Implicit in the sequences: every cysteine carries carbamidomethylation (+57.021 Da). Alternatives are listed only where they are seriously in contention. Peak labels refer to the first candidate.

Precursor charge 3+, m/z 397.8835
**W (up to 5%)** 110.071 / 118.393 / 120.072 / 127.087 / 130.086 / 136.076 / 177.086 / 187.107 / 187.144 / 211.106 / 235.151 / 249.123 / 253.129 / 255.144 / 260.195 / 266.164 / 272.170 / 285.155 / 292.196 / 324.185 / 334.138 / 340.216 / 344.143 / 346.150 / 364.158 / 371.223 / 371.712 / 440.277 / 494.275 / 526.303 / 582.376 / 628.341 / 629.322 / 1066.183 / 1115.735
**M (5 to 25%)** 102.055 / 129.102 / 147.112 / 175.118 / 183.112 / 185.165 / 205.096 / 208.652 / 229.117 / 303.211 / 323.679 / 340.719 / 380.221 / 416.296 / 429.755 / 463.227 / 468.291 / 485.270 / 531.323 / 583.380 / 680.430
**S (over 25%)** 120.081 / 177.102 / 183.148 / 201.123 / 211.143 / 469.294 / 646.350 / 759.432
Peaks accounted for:
* 175.118 = y1 +R
* 303.211 = y2 +K
* 416.296 = y3 +I
* 208.652 = y3^2
* 531.323 = y4 +D
* 266.164 = y4^2
* 646.350 = y5 +D
* 323.679 = y5^2
* 759.432 = y6 +I
* 380.221 = y6^2
* 429.755 = y7^2 +V
* 494.275 = y8^2 +E
* 205.096 = b2 +GF
* 334.138 = b3 +E
* 628.341 = y5-H2O
* 629.322 = y5-NH3
* 485.270 = y8-H2O^2
* 177.102 = a2
* 201.123 = EV-CO internal
* 211.106 = EV-H2O internal
* 229.117 = EV internal
* 344.143 = IDD internal
* 102.055 = E immonium
* 120.081 = F immonium
Proposed peptide: GFEVIDDIKR - 99%
Modified residues: none; Formula: C53H86N14O17; Calculated monoisotopic mass: 1190.6295 Da; Precursor error: -0.7 ppm; Matched intensity: 64%; Backbone bonds with an ion: 8 of 9

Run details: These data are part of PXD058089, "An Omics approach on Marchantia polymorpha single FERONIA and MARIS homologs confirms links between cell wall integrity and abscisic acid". The sample was sourced from Marchantia polymorpha. Experimental condition: run type: fraction series; material: thallus with rhizoids; pooled conditions: Tak-1, Tak-2, Mpfer-1, Mpmri-1; extract: strong cation exchange fractionation; fraction: SCX fraction 8. Protease used: trypsin. The measurements used Q Exactive Plus as the mass spectrometer and HCD for fragmentation.